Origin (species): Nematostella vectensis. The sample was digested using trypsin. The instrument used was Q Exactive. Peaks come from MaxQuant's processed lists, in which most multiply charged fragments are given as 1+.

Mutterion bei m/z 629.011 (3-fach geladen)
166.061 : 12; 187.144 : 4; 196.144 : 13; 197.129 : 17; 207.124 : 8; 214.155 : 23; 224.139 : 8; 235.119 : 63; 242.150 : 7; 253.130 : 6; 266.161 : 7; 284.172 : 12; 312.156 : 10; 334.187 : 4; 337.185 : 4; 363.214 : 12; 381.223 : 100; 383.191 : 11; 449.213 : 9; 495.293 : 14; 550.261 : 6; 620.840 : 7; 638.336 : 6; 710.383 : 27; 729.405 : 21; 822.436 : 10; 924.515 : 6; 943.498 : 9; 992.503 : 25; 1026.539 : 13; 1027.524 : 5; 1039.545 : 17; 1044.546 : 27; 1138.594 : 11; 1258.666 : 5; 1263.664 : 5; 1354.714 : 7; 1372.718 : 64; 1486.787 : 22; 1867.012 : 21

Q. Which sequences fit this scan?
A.
1. QLSAIPHVDTITIDPHK [99%]

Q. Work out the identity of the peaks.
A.
* 381.22 = y(3)+
* 1372.72 = y(12)+
* 235.12 = internal PH
* 710.38 = y(6)+
* 1044.55 = b(10)-H2O+
* 214.16 = a(2)+
* 1486.79 = b(14)-H2O+
* 729.41 = b(7)-H2O+
* 1039.55 = y(9)+
* 495.29 = b(5)-H2O+
* 284.17 = y(2)+
* 363.21 = y(3)-H2O+
* 383.19 = b(4)-NH3+
* 1138.59 = y(10)+
* 312.16 = b(3)-NH3+
* 822.44 = y(15)++
* 449.21 = internal PHVD
* 943.50 = b(9)-H2O+
* 224.14 = b(2)-H2O+
* 207.12 = internal PH-CO
* 1354.71 = y(12)-H2O+
* 242.15 = b(2)+
* 266.16 = y(2)-H2O+
* 924.52 = y(8)+
* 550.26 = internal PHVDT
* 638.34 = y(11)++
* 1258.67 = b(12)-H2O+
* 334.19 = internal PHV

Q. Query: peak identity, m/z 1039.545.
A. The peak at m/z 1039.545 is y(9)+: the last 9 residues (DTITIDPHK), charge 1+.

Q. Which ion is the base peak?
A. The peak at m/z 381.223 belongs to y(3)+, i.e. the last 3 residues (PHK), charge 1+.

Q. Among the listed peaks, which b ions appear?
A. b2.

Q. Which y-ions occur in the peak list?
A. y2, y3, y6, y8, y9, y10, y11, y12 and y15.